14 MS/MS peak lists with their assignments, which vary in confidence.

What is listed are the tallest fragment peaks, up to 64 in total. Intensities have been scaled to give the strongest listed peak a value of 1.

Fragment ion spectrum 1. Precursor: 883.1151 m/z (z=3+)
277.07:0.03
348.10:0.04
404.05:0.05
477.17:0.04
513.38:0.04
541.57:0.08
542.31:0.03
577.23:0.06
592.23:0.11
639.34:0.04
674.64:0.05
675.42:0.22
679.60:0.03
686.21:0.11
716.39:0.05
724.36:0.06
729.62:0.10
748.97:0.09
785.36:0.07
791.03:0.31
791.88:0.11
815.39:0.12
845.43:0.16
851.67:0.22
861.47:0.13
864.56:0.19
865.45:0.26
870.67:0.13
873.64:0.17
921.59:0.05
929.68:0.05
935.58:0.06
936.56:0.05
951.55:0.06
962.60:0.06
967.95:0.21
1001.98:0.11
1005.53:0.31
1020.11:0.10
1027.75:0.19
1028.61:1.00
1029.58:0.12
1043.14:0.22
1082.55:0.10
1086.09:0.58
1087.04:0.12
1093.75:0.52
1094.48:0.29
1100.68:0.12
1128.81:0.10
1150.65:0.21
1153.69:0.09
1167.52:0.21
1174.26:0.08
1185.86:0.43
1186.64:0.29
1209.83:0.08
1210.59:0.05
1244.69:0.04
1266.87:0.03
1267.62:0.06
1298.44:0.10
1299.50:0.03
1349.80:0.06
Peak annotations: y_6 (716.39) | y_7 +V (815.39) | y_9²⁺ +PL (513.38) | y_10 +G (1082.55) | y_11 +A (1153.69) | y_13 +PV (1349.80) | y_13²⁺ (675.42) | y_14²⁺ +M(ox) (748.97) | y_19²⁺ (1028.61) | y_19³⁺ (686.21) | y_20²⁺ +D (1086.09) | y_21²⁺ +E (1150.65) | y_22³⁺ +A (791.03) | y_23²⁺ +Y (1267.62) | y_23³⁺ (845.43) | b_2 +IY (277.07) | b_3 +A (348.10) | b_4 +E (477.17) | b_5 +D (592.23) | b_11 (1298.44) | b_22²⁺ (1185.86) | y_16-H2O²⁺ (870.67) | b_16-H2O²⁺ (851.67) | b_11+i (1299.50)
Match: IYAEDPSNNFM(ox)PVAGPLVHLSTPR(+6)
Certainty: secure, 99%
Order not shown by the fragments: P6-F10, P12-V13, P16-L17, H19-T22, P23-R24

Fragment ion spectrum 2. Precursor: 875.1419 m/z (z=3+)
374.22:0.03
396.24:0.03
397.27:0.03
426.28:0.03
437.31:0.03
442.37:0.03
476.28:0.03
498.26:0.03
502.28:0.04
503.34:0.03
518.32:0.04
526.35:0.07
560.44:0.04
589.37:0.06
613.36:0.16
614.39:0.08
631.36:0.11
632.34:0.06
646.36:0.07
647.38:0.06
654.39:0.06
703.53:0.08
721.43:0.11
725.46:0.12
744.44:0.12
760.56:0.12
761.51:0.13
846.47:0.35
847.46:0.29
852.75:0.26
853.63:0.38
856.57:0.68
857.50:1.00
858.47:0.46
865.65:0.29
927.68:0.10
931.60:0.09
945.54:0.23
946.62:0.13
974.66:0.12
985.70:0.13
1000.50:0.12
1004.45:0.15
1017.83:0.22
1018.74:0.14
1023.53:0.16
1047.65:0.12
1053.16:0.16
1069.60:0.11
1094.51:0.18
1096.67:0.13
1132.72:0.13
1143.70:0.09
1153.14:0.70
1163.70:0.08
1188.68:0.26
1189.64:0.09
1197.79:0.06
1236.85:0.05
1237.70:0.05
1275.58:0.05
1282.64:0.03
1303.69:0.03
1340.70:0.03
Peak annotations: y_4 (526.35) | y_5 +Q (654.39) | y_6 +A (725.46) | y_10 (1023.53) | b_5 (518.32) | b_6 +A (589.37) | b_7 +G (646.36) | b_8 +D (761.51) | b_10 +LA (945.54) | b_14 (1340.70) | b_15²⁺ +F (744.44) | b_21²⁺ (985.70) | b_24²⁺ +QEV (1163.70) | b_9-H2O (856.57) | a_9 (846.47) | b_10+i (946.62)
Match: LAYVAAGDLAPINAFIGGLAAQEVM(ox)K(+4)
Certainty: probable, 90%
Order not shown by the fragments: L1-A5, L9-A10, P11-A14, G17-A20, E23-V24, M25-K26

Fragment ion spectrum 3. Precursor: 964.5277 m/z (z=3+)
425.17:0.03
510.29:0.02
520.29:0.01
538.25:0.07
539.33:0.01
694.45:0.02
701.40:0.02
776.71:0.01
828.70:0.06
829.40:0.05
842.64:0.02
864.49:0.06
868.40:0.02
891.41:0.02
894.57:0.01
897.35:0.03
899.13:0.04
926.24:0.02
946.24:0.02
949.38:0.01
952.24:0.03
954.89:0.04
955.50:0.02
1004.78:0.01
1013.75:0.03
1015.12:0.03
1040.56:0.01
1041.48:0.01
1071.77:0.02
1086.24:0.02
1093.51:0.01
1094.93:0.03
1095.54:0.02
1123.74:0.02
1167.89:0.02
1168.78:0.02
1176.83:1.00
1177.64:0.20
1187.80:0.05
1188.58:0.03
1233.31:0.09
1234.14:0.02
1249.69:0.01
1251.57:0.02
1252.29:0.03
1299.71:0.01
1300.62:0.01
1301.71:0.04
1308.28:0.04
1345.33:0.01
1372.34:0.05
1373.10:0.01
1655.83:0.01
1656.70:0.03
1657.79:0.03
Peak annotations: no ion series assigned
Match: none found

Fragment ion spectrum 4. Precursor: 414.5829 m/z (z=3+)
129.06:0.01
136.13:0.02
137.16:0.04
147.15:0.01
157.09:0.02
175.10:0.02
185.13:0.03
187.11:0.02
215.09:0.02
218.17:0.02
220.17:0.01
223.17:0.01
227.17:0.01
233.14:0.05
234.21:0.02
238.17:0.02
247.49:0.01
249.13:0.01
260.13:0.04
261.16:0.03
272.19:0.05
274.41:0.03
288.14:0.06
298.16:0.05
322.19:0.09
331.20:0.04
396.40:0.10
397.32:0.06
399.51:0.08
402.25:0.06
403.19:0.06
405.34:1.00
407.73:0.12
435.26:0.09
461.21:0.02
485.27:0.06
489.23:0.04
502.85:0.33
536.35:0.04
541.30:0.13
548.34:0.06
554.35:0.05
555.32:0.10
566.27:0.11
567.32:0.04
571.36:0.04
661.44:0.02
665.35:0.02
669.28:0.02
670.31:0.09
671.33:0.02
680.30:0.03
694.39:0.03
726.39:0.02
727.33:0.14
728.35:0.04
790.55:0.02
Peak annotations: y_1 +R(+10) (185.13) | y_2 +L (298.16) | y_3 +H (435.26) | y_4 +L (548.34) | y_5 +I (661.44) | y_5²⁺ (331.20) | y_8²⁺ +DVE (502.85) | b_2 +TK(+8) (238.17) | b_6 (694.39)
Match: TK(+8)DVEILHLR(+10)
Certainty: probable, 90%
Order not shown by the fragments: T1-K2, D3-E5

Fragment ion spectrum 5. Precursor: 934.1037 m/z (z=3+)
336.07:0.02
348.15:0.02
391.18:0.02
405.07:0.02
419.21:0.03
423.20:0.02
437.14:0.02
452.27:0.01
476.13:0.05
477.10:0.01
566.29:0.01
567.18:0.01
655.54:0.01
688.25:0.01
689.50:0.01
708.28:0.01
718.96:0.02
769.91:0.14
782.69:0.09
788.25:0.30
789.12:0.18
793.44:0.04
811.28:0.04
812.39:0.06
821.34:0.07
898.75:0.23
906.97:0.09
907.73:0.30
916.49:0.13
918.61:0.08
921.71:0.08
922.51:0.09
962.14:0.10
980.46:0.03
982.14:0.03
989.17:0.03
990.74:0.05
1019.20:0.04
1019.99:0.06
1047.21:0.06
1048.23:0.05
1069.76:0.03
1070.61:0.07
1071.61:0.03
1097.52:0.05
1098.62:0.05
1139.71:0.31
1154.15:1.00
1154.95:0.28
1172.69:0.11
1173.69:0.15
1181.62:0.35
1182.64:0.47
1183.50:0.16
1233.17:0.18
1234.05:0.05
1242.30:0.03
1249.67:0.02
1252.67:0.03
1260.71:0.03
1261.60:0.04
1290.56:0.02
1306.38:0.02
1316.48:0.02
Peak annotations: no ion series assigned
Match: no reliable match

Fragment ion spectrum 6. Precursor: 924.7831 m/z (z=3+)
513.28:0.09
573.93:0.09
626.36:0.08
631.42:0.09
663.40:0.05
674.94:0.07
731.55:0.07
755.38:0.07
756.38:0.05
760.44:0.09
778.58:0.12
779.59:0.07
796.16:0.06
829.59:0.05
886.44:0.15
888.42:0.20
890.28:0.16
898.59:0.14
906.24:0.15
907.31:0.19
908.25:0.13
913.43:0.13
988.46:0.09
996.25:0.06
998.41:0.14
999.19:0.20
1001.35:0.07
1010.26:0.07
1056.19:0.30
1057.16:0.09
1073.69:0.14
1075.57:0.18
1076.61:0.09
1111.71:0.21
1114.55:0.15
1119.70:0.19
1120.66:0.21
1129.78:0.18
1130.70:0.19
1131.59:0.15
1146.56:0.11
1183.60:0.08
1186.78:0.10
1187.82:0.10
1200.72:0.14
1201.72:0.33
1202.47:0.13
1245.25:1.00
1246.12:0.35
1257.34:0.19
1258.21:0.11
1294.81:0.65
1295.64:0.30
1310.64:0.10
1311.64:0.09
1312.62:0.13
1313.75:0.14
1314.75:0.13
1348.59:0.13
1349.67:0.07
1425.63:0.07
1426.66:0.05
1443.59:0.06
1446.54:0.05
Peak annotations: y_7 (888.42) | y_15²⁺ (886.44) | b_6 (626.36) | b_7 +E (755.38) | b_9 +DM (1001.35) | b_10 +I (1114.55) | b_13 +TID (1443.59) | y_11-NH3 (1312.62) | b_13-H2O (1425.63) | y_4 or b_5 (513.28) | y_19²⁺ or b_20²⁺ (1130.70) | b_23²⁺ or b_12-H2O (1310.64) | b_7+i (756.38) | b_13-H2O+i (1426.66)
Match: AAEQILEDMITIDVENVMEDIC(cam)SK(+6)
Certainty: favoured, 75%

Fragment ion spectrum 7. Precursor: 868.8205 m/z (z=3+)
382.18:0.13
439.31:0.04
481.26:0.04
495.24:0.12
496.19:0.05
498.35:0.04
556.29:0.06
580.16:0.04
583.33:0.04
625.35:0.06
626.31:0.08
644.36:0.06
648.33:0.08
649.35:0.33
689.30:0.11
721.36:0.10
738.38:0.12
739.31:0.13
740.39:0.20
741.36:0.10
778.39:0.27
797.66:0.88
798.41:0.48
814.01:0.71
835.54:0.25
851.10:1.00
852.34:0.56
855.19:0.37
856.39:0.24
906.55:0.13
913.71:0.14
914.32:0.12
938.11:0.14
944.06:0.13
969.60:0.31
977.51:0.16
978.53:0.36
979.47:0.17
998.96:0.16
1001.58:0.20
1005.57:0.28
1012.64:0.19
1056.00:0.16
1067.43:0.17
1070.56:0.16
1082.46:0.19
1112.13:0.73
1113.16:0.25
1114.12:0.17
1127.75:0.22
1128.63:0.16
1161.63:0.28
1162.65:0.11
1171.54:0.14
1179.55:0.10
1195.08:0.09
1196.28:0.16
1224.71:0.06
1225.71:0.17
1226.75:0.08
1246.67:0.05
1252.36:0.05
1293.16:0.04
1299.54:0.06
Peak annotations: y_3 +VQK(+8) (382.18) | y_4 +V (481.26) | y_6 +PA (649.35) | y_7 +E (778.39) | y_9 +LS (978.53) | y_22²⁺ (1246.67) | b_6 (689.30) | b_10 (1171.54) | b_11 +Q (1299.54) | b_14²⁺ +QQA (814.01) | b_16²⁺ +LS (914.32) | b_20²⁺ (1112.13) | b_21²⁺ +V (1161.63) | b_22²⁺ +Q (1225.71) | y_12-H2O²⁺ (644.36) | b_17-H2O²⁺ (969.60) | y_9+i (979.47)
Match: IYVAELIQQLQQQALSEPAVVQK(+8)
Certainty: probable, 90%
Order not shown by the fragments: Y2-L6, I7-L10, Q12-A14, L15-S16, P18-A19

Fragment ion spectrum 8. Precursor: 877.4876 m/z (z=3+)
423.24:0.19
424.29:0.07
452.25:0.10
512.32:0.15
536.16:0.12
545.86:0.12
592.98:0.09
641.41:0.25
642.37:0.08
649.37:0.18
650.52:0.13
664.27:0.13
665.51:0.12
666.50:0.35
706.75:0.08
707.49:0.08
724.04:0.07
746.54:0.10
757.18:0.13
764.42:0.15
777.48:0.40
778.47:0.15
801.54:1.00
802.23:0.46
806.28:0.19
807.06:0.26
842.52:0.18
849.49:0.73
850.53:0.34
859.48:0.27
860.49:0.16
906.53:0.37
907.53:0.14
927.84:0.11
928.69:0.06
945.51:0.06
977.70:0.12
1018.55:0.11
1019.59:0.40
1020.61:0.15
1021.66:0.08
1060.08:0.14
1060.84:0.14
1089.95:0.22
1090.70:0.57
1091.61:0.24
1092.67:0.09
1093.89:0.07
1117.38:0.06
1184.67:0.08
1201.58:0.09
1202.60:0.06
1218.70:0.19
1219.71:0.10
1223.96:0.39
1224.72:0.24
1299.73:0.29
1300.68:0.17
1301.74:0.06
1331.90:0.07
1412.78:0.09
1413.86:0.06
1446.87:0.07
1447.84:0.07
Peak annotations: y_4 (512.32) | y_5 +E (641.41) | y_6 +K(+8) (777.48) | y_7 +E (906.53) | y_8 +L (1019.59) | y_9 +A (1090.70) | y_9²⁺ (545.86) | y_10 +Q (1218.70) | y_11 +L (1331.90) | y_11²⁺ (666.50) | y_12 +D (1446.87) | y_12²⁺ (724.04) | y_17²⁺ (977.70) | y_22³⁺ (801.54) | b_4 (452.25) | b_8 (764.42) | b_12 (1184.67) | b_12²⁺ (592.98) | b_13 +D (1299.73) | b_14 +L (1412.78) | b_18²⁺ (927.84) | b_19³⁺ +K(+8) (664.27) | b_20²⁺ +E (1060.08) | b_23²⁺ +LVD (1223.96) | b_9-H2O (859.48) | a_7 (649.37) | a_9 (849.49) | y_5+i (642.37) | y_6+i (778.47) | y_7+i (907.53) | y_8+i (1020.61) | y_9+i (1091.61) | y_10+i (1219.71) | b_13+i (1300.68) | b_14+i (1413.86) | y_12+i (1447.84)
Match: VEGR(+10)PGASLPPLDLQALEK(+8)ELVDR(+10)
Certainty: secure, 99%
Order not shown by the fragments: V1-E2, G3-R4, P5-A7, L9-L12, L21-D23

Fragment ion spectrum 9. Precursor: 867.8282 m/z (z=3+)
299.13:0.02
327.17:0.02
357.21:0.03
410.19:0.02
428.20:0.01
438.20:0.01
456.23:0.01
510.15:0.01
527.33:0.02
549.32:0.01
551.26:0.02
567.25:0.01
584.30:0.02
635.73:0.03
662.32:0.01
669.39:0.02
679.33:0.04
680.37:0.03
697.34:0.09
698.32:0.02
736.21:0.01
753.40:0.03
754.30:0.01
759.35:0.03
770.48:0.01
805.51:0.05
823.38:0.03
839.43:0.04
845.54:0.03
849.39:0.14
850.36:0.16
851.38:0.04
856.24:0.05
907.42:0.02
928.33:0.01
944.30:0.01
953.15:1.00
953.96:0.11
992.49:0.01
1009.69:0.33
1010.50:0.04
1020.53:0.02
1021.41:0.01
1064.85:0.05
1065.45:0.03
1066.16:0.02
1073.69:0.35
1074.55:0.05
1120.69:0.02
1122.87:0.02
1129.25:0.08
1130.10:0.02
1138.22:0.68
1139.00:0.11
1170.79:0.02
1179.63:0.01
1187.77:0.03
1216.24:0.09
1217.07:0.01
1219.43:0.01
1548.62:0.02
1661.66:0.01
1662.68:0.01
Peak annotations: y_3 +LPK (357.21) | y_17²⁺ (953.15) | y_17³⁺ (635.73) | y_18²⁺ +L (1009.69) | y_19²⁺ +Q (1073.69) | y_20²⁺ +E (1138.22) | y_20³⁺ (759.35) | y_21²⁺ +V (1187.77) | y_22²⁺ +G (1216.24) | b_7 (697.34) | y_19-H2O²⁺ (1064.85) | y_20-H2O²⁺ (1129.25) | b_7-H2O (679.33) | b_7+i (698.32)
Match: GLGVEQLPVVFEDVVLHQATILPK
Certainty: secure, 99%
Termini: one end was not made by the enzyme
Order not shown by the fragments: G1-L2, P8-I21, L22-K24

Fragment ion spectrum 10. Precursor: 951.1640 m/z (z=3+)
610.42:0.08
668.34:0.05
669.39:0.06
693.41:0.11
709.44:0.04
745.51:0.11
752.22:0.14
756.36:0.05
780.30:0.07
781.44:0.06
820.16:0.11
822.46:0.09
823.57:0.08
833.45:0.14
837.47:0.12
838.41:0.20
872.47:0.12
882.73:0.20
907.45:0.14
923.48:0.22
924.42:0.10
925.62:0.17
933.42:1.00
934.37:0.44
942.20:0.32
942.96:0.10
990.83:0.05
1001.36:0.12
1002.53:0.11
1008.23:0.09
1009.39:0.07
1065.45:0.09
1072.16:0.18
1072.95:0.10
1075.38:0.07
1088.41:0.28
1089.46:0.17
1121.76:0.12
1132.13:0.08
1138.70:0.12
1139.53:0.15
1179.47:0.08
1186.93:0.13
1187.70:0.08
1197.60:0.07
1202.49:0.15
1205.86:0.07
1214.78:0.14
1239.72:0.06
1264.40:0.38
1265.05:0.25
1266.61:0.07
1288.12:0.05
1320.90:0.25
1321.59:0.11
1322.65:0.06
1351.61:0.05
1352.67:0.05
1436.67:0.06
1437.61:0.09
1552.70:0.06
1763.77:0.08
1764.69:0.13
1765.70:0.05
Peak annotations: y_6 (610.42) | y_7 +V (709.44) | y_8 +Y (872.47) | y_9 +E (1001.36) | y_10 +S (1088.41) | y_23²⁺ (1288.12) | b_8 (1008.23) | b_10 +EE (1266.61) | b_12 +AV (1436.67) | b_15 +DLV (1763.77) | b_15²⁺ (882.73) | b_18²⁺ +SEY (1072.16) | b_19²⁺ +V (1121.76) | b_21²⁺ +DA (1214.78) | b_22²⁺ +V (1264.40) | b_23²⁺ +L (1320.90) | b_8+i (1009.39) | y_10+i (1089.46)
Match: LYLNYDLLEEAVDLVSEYVDAVLGK(+8)
Certainty: probable, 90%
Order not shown by the fragments: L1-Y2, L3-L8, A11-V12, D13-V15, D20-A21, G24-K25

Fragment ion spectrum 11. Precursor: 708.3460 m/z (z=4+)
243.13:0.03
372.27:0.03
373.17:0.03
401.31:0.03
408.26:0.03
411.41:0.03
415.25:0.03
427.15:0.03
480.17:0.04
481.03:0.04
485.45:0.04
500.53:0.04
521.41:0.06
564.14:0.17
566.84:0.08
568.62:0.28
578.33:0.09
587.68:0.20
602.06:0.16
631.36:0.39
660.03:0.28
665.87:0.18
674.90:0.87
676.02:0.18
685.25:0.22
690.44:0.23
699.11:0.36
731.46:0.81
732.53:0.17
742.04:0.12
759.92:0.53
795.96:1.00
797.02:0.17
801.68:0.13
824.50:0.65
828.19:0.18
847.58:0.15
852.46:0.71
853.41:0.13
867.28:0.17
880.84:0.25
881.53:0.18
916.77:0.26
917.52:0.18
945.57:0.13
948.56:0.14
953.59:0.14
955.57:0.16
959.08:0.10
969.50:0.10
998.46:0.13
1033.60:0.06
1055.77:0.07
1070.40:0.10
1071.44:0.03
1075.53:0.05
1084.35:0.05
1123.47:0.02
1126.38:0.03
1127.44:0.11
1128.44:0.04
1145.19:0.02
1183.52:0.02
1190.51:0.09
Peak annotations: y_5 (631.36) | y_9 (1075.53) | y_12²⁺ +SDA (674.90) | y_13²⁺ +I (731.46) | y_14²⁺ +E (795.96) | y_15²⁺ +I (852.46) | y_16²⁺ +E (916.77) | y_20³⁺ (801.68) | b_9 (1127.44) | b_11²⁺ +IE (685.25) | b_12²⁺ +I (742.04) | a_4 (401.31) | b_8 or y_17²⁺ (998.46) | b_9+i (1128.44)
Match: GK(cam)VSYQDYEIEISDASEVEKEINK
Certainty: outside chance, 15%
Not ruled out: GKVSYQD(cam)YEIEISDASEVEKEINK (outside chance, 10%); (cam)-GKVSYQDYEIEISDASEVEKEINK (outside chance, 5%)

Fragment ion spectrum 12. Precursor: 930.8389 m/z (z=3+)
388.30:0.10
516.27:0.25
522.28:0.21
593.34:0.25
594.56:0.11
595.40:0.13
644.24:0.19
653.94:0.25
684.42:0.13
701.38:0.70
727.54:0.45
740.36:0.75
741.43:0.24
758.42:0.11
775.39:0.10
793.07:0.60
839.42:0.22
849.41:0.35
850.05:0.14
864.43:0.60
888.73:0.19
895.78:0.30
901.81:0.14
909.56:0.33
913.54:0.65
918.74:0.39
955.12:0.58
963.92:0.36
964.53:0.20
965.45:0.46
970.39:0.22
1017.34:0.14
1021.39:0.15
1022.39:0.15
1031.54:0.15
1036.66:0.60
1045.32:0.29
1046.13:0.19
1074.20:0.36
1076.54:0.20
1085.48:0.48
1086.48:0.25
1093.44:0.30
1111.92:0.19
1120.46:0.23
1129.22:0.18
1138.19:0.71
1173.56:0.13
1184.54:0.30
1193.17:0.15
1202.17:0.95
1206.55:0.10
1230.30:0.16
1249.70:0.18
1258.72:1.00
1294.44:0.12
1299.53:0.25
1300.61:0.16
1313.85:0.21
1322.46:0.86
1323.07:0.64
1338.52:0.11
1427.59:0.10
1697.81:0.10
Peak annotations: y_3 +LQK (388.30) | y_4 +Q (516.27) | y_5 +Q (644.24) | y_6 +G (701.38) | y_7 +Y (864.43) | y_8 +T (965.45) | y_9 +Q (1093.44) | y_10 +L (1206.55) | b_5 (595.40) | b_9 (1031.54) | b_11²⁺ +QF (653.94) | b_12²⁺ +F (727.54) | b_13²⁺ +M (793.07) | b_14 +L (1697.81) | b_14²⁺ (849.41) | b_15²⁺ +Q (913.54) | b_16²⁺ +T (963.92) | b_18²⁺ +YG (1074.20) | b_19²⁺ +Q (1138.19) | b_20²⁺ +Q (1202.17) | b_21²⁺ +L (1258.72) | b_22²⁺ +Q (1322.46) | y_6-NH3 (684.42) | y_9-NH3 (1076.54) | b_16-H2O²⁺ (955.12) | b_17-H2O²⁺ (1036.66) | b_19-H2O²⁺ (1129.22) | b_20-H2O²⁺ (1193.17) | b_21-H2O²⁺ (1249.70) | b_22-H2O²⁺ (1313.85)
Match: ISSH(cam)IPLIIQFFMLQTYGQQLQK
Certainty: uncertain, 60%
Not ruled out: (cam)-ISSHIPLIIQFFMLQTYGQQLQK (outside chance, 10%)

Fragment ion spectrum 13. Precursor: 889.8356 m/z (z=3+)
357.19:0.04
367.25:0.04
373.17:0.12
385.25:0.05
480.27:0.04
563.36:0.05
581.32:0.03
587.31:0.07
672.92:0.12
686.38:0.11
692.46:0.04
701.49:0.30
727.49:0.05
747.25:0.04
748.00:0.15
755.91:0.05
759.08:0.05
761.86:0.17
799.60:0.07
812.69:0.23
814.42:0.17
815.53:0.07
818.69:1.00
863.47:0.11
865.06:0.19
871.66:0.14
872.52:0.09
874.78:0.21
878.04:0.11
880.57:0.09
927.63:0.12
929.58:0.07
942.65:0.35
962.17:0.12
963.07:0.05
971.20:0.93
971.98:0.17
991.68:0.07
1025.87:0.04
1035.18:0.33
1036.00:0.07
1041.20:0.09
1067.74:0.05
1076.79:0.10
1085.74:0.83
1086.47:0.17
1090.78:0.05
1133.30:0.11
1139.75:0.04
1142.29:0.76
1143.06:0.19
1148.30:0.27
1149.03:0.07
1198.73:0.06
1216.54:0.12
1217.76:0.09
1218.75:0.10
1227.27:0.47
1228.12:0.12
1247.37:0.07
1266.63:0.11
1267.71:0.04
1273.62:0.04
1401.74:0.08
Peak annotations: y_3 +VVR (373.17) | y_5 +VD (587.31) | y_6 +V (686.38) | y_7 +K (814.42) | y_8 +D (929.58) | y_11 +GTE (1216.54) | y_12 +K(cam) (1401.74) | y_12²⁺ (701.49) | y_13²⁺ +D (759.08) | y_15²⁺ +LV (865.06) | y_17²⁺ +PD (971.20) | y_18²⁺ +K (1035.18) | y_19²⁺ +T (1085.74) | y_20²⁺ +L (1142.29) | y_20³⁺ (761.86) | y_22²⁺ +GI (1227.27) | y_22³⁺ (818.69) | b_4 (385.25) | b_7 +LTK (727.49) | b_12 (1266.63) | b_17²⁺ (927.63) | b_18²⁺ +K (991.68) | b_19²⁺ +V (1041.20) | b_20²⁺ +V (1090.78) | b_21²⁺ +D (1148.30) | b_23²⁺ +VV (1247.37) | y_12-H2O²⁺ (692.46) | y_17-H2O²⁺ (962.17) | y_20-H2O²⁺ (1133.30) | b_4-H2O (367.25) | b_5-H2O (480.27) | b_6-H2O (581.32) | a_4 (357.19) | y_7+i (815.53) | b_12+i (1267.71)
Match: TIGILTKPDLVDK(cam)GTEDKVVDVVR
Certainty: outside chance, 35%
Not ruled out: TIGILTKPDLVDKGTE(cam)DKVVDVVR (outside chance, 25%); TIGILTKPDLVDKGTEDK(cam)VVDVVR (outside chance, 5%); TIGILTKPDLVDKGTED(cam)KVVDVVR (outside chance, 5%)

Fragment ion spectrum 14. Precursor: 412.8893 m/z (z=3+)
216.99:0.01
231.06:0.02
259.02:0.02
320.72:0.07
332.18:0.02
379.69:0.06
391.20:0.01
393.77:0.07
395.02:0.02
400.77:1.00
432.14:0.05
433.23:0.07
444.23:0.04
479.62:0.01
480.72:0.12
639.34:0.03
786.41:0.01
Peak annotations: y_2 +FR(+10) (332.18) | y_3 +T (433.23) | y_6²⁺ +K(+8)FF (432.14) | y_7²⁺ +P (480.72) | b_2-H2O (259.02) | b_5-H2O (639.34) | b_6-H2O²⁺ (393.77) | b_7-H2O²⁺ (444.23)
Match: EFPK(+8)FFTFR(+10)
Certainty: secure, 99%
Order not shown by the fragments: E1-F2, K4-F6, F8-R9

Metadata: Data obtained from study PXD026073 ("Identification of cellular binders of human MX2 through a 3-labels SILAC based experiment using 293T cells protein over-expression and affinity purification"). Derived from Homo sapiens. The study searches for cellular proteins that bind the interferon-induced antiviral protein MX2 in human 293T cells. Tagged MX2, MX1, the MX2 R11-13A mutant, GFP or GFP fused to the MX2 amino-terminal domain, or empty vector were over-expressed in cells labelled by 3-plex SILAC, affinity purified, pooled and compared by binding protein ratios. Proteolytic enzyme: trypsin. For these measurements the instrument was LTQ Orbitrap Velos. Low-resolution MS/MS; allow 0.5 m/z on fragment masses.